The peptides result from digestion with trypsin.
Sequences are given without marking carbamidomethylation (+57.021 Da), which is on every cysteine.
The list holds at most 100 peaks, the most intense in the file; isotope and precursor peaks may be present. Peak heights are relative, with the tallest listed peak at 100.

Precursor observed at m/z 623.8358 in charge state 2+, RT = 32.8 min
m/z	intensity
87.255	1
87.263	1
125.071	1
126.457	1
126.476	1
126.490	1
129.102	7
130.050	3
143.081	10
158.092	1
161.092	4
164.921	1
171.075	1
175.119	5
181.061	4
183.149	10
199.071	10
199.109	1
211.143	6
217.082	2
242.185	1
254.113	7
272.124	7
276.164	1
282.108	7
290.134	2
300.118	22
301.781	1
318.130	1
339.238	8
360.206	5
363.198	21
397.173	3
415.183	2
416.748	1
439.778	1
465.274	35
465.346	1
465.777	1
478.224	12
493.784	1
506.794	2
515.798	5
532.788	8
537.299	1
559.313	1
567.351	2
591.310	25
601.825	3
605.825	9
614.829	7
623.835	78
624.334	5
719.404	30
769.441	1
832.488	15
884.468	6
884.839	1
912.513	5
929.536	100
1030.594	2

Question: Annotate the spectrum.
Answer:
| m/z | ion |
|---|---|
| 175.119 | y1 +R |
| 276.164 | y2 +T |
| 363.198 | y3 +S |
| 478.224 | y4 +D |
| 591.310 | y5 +I |
| 719.404 | y6 +K |
| 360.206 | y6^2+ |
| 832.488 | y7 +L |
| 416.748 | y7^2+ |
| 929.536 | y8 +P |
| 465.274 | y8^2+ |
| 1030.594 | y9 +T |
| 515.798 | y9^2+ |
| 559.313 | y10^2+ +S |
| 130.050 | b1 +(+42.01)-S |
| 217.082 | b2 +S |
| 318.130 | b3 +T |
| 415.183 | b4 +P |
| 769.441 | b7 +LKI |
| 884.468 | b8 +D |
| 158.092 | y1-NH3 |
| 912.513 | y8-NH3 |
| 506.794 | y9-H2O^2+ |
| 199.071 | b2-H2O |
| 300.118 | b3-H2O |
| 397.173 | b4-H2O |
| 290.134 | a3 |
| 614.829 | parent-H2O^2+ |
| 623.835 | parent^2+ |
| 183.149 | PL-CO internal |
| 199.109 | TP internal |
| 211.143 | PL internal |
| 242.185 | LK internal |
| 339.238 | PLK internal |
| 567.351 | PLKID internal |
| 465.777 | y8^2+ isotope |
| 624.334 | parent^2+ isotope |

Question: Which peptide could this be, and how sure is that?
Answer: {"(+42.01)-SSTPLKIDSTR": "high, 99%"}

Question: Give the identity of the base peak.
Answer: The peak at m/z 929.536 comes from y8, that is, the last 8 residues (PLKIDSTR), charge 1+.

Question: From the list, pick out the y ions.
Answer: y1, y2, y3, y4, y5, y6, y7, y8, y9 and y10.